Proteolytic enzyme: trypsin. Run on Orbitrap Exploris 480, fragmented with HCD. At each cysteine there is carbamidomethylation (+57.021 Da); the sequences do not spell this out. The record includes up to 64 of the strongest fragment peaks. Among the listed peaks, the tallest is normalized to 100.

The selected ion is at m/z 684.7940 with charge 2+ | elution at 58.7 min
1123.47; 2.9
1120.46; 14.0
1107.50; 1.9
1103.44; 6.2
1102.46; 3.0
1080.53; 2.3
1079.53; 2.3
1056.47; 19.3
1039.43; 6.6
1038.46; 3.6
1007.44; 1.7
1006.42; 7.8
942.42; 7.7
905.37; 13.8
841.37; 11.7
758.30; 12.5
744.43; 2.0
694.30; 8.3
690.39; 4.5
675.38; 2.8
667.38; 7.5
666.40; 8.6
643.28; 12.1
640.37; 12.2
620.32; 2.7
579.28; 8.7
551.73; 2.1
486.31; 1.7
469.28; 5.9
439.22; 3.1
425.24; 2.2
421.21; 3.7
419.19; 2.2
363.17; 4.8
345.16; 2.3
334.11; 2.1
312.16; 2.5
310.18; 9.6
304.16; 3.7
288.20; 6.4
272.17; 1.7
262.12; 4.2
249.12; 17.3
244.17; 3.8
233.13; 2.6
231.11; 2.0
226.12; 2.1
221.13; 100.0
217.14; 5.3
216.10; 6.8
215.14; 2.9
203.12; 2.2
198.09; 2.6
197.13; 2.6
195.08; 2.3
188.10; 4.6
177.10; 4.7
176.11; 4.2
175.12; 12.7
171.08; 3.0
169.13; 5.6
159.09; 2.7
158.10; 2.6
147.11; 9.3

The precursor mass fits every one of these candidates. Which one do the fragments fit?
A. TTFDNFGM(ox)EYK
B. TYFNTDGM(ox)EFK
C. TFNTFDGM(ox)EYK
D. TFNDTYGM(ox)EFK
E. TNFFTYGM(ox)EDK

TFNTFDGM(ox)EYK, choice C. Matched b and y fragment ions: 4 for A, 1 for B, 10 for C, 5 for D and 5 for E.

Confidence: almost certain, 99%
Ion assignments: {"147.11": "y1", "188.10": "internal-NT-CO", "198.09": "internal-NT-H2O", "216.10": "internal-NT", "221.13": "a2", "231.11": "b2-H2O", "249.12": "b2", "262.12": "internal-FN", "310.18": "y2", "334.11": "internal-GM(ox)E", "345.16": "b3-H2O", "363.17": "b3", "421.21": "y3-H2O", "439.22": "y3", "551.73": "y9-H2O++", "579.28": "y5-CH4SO", "643.28": "y5", "694.30": "y6-CH4SO", "758.30": "y6", "841.37": "y7-CH4SO", "905.37": "y7", "942.42": "y8-CH4SO", "1006.42": "y8", "1056.47": "y9-CH4SO", "1102.46": "y9-H2O", "1103.44": "y9-NH3", "1120.46": "y9"}